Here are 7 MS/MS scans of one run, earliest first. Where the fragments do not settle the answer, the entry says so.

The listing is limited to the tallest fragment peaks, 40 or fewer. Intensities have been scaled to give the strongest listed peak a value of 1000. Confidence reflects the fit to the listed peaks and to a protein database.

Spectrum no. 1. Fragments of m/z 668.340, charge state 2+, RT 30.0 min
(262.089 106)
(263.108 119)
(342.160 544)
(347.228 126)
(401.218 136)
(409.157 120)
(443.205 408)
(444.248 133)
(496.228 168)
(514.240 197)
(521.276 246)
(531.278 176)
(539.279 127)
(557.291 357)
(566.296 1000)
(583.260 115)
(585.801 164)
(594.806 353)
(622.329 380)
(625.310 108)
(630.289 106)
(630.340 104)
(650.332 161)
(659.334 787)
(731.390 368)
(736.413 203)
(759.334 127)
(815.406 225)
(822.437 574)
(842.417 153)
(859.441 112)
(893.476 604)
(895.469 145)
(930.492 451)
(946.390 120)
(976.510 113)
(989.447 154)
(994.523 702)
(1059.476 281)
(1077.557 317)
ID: FGHTASITC(+71.04)LSK (confidence 99%)
Peak assignments: 342.160 is b3, 347.228 is y3, 443.205 is b4, 496.228 is b5-H2O, 514.240 is b5, 521.276 is y4, 557.291 is y10-H2O²⁺, 566.296 is y10²⁺, 583.260 is b6-H2O, 585.801 is y11-H2O²⁺, 594.806 is y11²⁺, 622.329 is y5, 659.334 is precursor-H2O²⁺, 815.406 is b8, 822.437 is y7, 893.476 is y8, 976.510 is y9-H2O, 989.447 is b9, 994.523 is y9

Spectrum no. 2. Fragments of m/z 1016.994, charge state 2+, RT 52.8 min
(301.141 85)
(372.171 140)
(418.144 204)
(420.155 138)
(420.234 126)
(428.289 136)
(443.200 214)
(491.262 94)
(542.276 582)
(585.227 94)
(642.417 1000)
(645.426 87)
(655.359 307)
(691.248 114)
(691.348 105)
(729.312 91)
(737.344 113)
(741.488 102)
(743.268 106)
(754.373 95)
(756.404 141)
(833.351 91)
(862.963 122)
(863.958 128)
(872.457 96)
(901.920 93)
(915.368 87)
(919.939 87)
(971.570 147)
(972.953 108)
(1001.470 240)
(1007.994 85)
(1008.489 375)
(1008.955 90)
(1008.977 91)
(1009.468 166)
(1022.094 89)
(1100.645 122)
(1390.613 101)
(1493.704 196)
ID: C(+71.04)DQGNTAATQ(+0.98)TEVPSLVVK (confidence 35%); alternatively C(+71.04)DQGN(+0.98)TAATQTEVPSLVVK (confidence 30%); alternatively C(+71.04)DQGNTAATQTEVPSLVVK at M+1 (confidence 10%); alternatively something unlisted (confidence 25%)
Peak assignments, taking the likeliest candidate: 418.144 is b3, 642.417 is y6, 741.488 is y7, 743.268 is b7-H2O, 863.958 is y17-NH3²⁺, 872.457 is y17²⁺, 915.368 is b9-H2O, 971.570 is y9, 1007.994 is precursor-H2O²⁺, 1008.489 is precursor-NH3²⁺

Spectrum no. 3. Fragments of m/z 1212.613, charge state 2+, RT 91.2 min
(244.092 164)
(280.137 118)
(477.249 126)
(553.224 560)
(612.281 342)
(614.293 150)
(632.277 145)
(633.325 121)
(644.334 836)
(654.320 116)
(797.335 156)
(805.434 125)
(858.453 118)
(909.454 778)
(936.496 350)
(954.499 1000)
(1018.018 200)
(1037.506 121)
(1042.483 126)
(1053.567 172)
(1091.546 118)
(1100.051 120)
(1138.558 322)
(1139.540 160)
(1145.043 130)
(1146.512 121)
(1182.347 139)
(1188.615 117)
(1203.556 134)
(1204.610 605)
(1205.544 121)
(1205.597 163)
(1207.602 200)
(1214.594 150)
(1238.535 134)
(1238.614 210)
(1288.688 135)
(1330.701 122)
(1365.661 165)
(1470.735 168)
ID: no peptide assigned

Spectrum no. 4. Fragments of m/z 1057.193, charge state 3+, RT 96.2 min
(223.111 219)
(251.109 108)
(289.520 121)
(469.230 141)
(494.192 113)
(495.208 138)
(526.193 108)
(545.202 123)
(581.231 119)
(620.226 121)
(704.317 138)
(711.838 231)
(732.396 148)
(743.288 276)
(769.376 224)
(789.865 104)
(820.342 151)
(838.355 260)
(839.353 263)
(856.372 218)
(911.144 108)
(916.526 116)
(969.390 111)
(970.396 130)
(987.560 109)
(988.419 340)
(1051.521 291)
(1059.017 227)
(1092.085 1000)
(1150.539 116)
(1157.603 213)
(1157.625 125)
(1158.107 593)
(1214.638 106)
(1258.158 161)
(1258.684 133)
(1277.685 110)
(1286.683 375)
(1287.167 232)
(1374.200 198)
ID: QFNAKM(+15.99)LEMAQANSAGISDAVSRLETNQK at M+1 (confidence 25%); alternatively QFNAKMLEM(+15.99)AQANSAGISDAVSRLETNQK at M+1 (confidence 15%); alternatively something unlisted (confidence 60%)
Localization is not certain.
Peak assignments, taking the likeliest candidate: 732.396 is y6

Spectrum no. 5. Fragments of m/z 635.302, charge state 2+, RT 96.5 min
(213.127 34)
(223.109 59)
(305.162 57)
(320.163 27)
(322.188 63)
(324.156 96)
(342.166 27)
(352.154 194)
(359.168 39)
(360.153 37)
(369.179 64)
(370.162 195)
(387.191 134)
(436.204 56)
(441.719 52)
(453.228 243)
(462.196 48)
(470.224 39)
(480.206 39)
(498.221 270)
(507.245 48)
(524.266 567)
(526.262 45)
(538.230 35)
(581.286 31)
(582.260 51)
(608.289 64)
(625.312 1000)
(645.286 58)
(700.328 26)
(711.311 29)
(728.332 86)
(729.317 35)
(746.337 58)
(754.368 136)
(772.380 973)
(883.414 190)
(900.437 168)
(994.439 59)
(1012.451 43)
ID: no peptide assigned

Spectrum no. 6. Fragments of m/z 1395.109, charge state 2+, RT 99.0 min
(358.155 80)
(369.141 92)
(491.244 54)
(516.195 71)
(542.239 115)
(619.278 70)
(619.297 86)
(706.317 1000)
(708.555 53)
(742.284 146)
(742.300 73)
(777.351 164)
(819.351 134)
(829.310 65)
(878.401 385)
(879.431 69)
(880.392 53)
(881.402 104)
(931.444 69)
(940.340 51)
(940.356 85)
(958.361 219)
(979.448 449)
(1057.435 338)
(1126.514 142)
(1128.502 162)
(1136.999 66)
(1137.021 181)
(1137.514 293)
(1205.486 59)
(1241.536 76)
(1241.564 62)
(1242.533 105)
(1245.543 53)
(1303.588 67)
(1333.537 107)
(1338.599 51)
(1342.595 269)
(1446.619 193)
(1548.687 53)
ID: (+43.01)-AADSEPESEVFEITDFTTASEWER (confidence 25%); alternatively something unlisted (confidence 75%)
Peak assignments: 619.278 is y4, 706.317 is y5, 777.351 is y6, 878.401 is y7, 979.448 is y8, 1126.514 is y9, 1128.502 is y19-NH3²⁺, 1137.021 is y19²⁺, 1137.514 is y19²⁺+i, 1205.486 is b11, 1241.536 is y10, 1242.533 is y10+i, 1342.595 is y11, 1548.687 is b14

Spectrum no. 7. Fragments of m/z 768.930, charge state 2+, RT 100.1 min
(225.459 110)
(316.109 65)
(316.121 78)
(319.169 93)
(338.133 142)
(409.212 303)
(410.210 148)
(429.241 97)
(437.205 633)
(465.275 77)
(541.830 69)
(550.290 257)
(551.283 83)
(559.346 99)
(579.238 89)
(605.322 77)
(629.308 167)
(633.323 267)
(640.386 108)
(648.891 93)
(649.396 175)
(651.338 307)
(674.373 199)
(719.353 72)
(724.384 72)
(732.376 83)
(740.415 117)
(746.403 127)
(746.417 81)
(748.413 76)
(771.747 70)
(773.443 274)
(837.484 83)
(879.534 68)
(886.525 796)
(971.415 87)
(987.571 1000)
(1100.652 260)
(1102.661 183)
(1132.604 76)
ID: (-18.01)-EEPVLTLVDEAIVK (confidence 75%); alternatively something unlisted (confidence 25%)
Peak assignments: 338.133 is b3, 409.212 is a4, 437.205 is b4, 541.830 is y10-H2O²⁺, 550.290 is b5, 559.346 is y5, 633.323 is b6-H2O, 640.386 is y12-NH3²⁺, 648.891 is y12²⁺, 651.338 is b6, 674.373 is y6, 746.403 is b7-H2O, 773.443 is y7, 886.525 is y8, 987.571 is y9, 1100.652 is y10

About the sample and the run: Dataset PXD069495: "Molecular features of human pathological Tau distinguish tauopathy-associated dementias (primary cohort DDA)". The specimen is from Homo sapiens. Digestion was done with trypsin. Acquisition was done on timsTOF Pro.